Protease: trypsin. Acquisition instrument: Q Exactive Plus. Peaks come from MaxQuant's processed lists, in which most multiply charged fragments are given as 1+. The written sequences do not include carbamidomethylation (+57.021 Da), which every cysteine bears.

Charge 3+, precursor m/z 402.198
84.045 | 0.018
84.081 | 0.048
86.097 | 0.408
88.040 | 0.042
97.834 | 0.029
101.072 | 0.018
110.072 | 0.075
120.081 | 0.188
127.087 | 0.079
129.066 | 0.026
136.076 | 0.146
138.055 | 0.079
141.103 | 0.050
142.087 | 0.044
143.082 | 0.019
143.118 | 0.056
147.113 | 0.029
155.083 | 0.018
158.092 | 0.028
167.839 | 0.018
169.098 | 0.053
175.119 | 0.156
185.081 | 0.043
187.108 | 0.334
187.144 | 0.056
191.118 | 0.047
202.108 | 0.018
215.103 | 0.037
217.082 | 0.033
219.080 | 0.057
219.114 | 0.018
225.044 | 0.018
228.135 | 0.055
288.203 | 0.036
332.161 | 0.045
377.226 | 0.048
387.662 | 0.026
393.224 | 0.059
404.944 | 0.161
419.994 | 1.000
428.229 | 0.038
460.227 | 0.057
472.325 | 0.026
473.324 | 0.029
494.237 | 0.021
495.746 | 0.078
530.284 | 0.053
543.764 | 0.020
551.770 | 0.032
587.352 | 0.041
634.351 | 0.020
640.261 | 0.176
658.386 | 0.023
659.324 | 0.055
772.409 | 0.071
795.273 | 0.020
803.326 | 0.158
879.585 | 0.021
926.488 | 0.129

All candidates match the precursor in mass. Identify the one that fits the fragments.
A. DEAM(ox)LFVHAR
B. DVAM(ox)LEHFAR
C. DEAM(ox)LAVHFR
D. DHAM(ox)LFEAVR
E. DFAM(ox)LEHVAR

B, sequence DVAM(ox)LEHFAR. Matched b and y ions per candidate: 1 for A, 8 for B, 1 for C, 1 for D and 1 for E.

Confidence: secure
Peak annotations: {"84.045": "imm E-18", "86.097": "imm L/I", "88.040": "a1", "110.072": "imm H", "120.081": "imm F", "158.092": "y1-17", "175.119": "y1", "187.108": "a2", "215.103": "b2", "393.224": "y3", "428.229": "y7-64^2", "460.227": "y7^2", "495.746": "y8^2", "530.284": "y4", "659.324": "y5", "772.409": "y6", "926.488": "y8-64"}